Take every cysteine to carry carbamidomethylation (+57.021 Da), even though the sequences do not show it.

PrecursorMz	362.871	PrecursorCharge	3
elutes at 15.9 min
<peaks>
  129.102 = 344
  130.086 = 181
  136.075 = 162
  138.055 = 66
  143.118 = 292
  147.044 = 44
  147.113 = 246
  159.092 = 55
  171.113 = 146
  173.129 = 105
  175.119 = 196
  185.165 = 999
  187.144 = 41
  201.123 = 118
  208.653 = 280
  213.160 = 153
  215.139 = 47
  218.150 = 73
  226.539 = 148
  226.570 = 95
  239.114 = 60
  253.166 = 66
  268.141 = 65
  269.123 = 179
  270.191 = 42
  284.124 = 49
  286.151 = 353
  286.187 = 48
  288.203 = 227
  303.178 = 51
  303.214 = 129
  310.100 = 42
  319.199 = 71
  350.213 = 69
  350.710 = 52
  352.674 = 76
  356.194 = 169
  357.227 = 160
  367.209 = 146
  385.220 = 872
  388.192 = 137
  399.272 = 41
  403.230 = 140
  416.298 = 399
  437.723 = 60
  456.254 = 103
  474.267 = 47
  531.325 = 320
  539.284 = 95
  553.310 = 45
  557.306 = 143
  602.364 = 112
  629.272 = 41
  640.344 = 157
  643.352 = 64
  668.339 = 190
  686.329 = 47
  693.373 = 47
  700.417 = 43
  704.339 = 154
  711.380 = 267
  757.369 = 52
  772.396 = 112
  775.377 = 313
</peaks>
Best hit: VIVAM(+15.99)THTAK
P(correct): 0.99
Close rivals: nothing close
Modified residues: oxidation on M5
Backbone bonds with an ion: 8 of 9
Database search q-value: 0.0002
Protein match: 3-oxoacid CoA-transferase, B subunit (Ferpe_0537, H9UAY2)
Position in protein: 140-149
Protein's organism: Fervidobacterium pennivorans
Order not shown by the fragments: V1-I2
Matched peaks: 129.102 (y1-H2O); 130.086 (y1-NH3); 147.113 (y1); 185.165 (a2); 201.123 (y2-NH3); 213.160 (b2); 218.150 (y2); 319.199 (y3); 352.674 (y6 2+); 356.194 (y7-CH4SO 2+); 388.192 (y7 2+); 437.723 (y8 2+); 456.254 (y4); 557.306 (y5); 640.344 (y6-CH4SO); 686.329 (y6-H2O); 704.339 (y6); 711.380 (y7-CH4SO); 757.369 (y7-H2O); 775.377 (y7)

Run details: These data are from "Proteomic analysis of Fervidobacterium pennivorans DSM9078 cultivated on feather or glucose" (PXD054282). The sample comes from Fervidobacterium pennivorans DSM 9078. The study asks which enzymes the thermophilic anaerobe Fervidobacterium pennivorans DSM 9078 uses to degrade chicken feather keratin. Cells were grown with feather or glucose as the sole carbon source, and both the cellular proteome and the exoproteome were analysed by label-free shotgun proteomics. Protease used: trypsin. Measured on Orbitrap Exploris 480.